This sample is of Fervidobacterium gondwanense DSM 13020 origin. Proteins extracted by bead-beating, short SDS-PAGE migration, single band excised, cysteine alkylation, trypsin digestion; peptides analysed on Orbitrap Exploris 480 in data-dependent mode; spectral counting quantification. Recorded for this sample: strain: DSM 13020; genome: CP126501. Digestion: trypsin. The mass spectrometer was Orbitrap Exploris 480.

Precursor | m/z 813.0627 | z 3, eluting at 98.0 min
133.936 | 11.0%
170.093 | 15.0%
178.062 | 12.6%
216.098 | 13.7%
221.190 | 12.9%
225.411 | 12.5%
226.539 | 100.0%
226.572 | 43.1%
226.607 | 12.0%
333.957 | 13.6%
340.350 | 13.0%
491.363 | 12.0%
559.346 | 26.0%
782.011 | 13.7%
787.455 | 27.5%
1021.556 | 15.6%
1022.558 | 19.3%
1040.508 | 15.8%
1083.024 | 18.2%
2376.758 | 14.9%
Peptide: GGTGSGETHPQYMISFLDGLLEK (about even)
Precursor neutral mass: 2436.166 Da
Fragment annotation: 559.346 is y5+; 787.455 is y7+; 1021.556 is y9+; 1083.024 is y19++; 216.098 is b3+; 1022.558 is y9+ isotope